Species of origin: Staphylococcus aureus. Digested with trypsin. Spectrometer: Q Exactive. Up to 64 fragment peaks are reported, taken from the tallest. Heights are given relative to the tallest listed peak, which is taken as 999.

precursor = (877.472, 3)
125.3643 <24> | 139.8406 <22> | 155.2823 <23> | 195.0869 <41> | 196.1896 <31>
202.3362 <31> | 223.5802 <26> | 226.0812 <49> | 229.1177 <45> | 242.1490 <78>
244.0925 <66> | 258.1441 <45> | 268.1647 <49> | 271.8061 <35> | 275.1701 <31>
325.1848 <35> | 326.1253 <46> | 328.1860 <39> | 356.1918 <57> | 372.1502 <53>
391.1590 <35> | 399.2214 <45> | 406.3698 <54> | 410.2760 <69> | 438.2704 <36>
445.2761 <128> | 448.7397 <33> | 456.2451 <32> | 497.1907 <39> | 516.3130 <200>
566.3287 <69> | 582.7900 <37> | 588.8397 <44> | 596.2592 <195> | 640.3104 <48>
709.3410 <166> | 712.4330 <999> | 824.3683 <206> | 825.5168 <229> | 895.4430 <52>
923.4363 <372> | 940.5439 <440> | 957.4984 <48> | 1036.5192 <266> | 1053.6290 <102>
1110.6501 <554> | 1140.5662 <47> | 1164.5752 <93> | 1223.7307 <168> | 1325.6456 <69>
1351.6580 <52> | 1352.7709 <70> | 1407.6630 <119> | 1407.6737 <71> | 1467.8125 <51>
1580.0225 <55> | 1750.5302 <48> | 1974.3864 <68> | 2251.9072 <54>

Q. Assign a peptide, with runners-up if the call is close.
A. GHMNGVIDVLQNELGLDIPVAGLQK
Conf.: very high, 99%

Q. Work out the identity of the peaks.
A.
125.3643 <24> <?> | 139.8406 <22> <?> | 155.2823 <23> <?> | 195.0869 <41> <b2> | 196.1896 <31> <?>
202.3362 <31> <?> | 223.5802 <26> <?> | 226.0812 <49> <internal-NE-18> | 229.1177 <45> <internal-ID> | 242.1490 <78> <internal-LQ>
244.0925 <66> <internal-NE> | 258.1441 <45> <y2-17> | 268.1647 <49> <internal-PVA> | 271.8061 <35> <?> | 275.1701 <31> <y2>
325.1848 <35> <internal-PVAG> | 326.1253 <46> <b3> | 328.1860 <39> <internal-VID> | 356.1918 <57> <internal-LQN> | 372.1502 <53> <internal-QNE>
391.1590 <35> <?> | 399.2214 <45> <internal-LGLD> | 406.3698 <54> <?> | 410.2760 <69> <?> | 438.2704 <36> <internal-PVAGL>
445.2761 <128> <y4> | 448.7397 <33> <?> | 456.2451 <32> <internal-DVLQ> | 497.1907 <39> <b5> | 516.3130 <200> <y5>
566.3287 <69> <internal-PVAGLQ> | 582.7900 <37> <b11^2> | 588.8397 <44> <?> | 596.2592 <195> <b6> | 640.3104 <48> <?>
709.3410 <166> <b7> | 712.4330 <999> <y7> | 824.3683 <206> <b8> | 825.5168 <229> <y8> | 895.4430 <52> <a9>
923.4363 <372> <b9> | 940.5439 <440> <y9> | 957.4984 <48> <?> | 1036.5192 <266> <b10> | 1053.6290 <102> <y10>
1110.6501 <554> <y11> | 1140.5662 <47> <?> | 1164.5752 <93> <b11> | 1223.7307 <168> <y12> | 1325.6456 <69> <?>
1351.6580 <52> <?> | 1352.7709 <70> <y13> | 1407.6630 <119> <?> | 1407.6737 <71> <b13> | 1467.8125 <51> <?>
1580.0225 <55> <?> | 1750.5302 <48> <?> | 1974.3864 <68> <?> | 2251.9072 <54> <?>

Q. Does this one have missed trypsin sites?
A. None were missed.